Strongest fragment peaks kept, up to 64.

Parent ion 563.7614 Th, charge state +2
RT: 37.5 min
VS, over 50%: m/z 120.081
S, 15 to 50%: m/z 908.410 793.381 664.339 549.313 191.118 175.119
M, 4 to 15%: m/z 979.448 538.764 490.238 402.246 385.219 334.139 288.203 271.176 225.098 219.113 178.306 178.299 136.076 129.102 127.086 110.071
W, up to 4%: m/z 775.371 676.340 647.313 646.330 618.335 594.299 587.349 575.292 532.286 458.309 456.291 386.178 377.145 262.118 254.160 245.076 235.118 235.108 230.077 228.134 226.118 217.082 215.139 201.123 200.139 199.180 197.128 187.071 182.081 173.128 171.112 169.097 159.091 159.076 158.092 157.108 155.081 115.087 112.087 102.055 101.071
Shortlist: {"FADEN[+0.9840]FNLR": "very strong"}
Modifications: deamidation on N5
Formula: C50H71N13O17
Error: -0.7 ppm
Share of listed intensity explained: 72%
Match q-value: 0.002
Measured neutral mass: 1125.508 Da
Residues whose order the peaks leave open: none
What each peak is: {"immonium E": 102.055, "immonium R-NH3": 112.087, "immonium F": 120.081, "y1-H2O": 157.108, "y1-NH3": 158.092, "int. AD-CO": 159.076, "y1": 175.119, "int. AD": 187.071, "a2": 191.118, "int. NL-CO": 200.139, "int. DE-CO": 217.082, "b2": 219.113, "int. NL": 228.134, "int. DE": 245.076, "int. FN": 262.118, "y2-NH3": 271.176, "y2": 288.203, "b3": 334.139, "int. N[+0.9840]FN": 377.145, "y3-NH3": 385.219, "y3": 402.246, "y4-NH3": 532.286, "y4": 549.313, "y5-NH3": 647.313, "y5": 664.339, "y6-H2O": 775.371, "y6": 793.381, "y7": 908.410, "y8": 979.448}

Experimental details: The sample is from Scylla paramamosain. Proteolytic enzyme: trypsin. The measurements used Orbitrap Fusion Lumos as the mass spectrometer and HCD for fragmentation.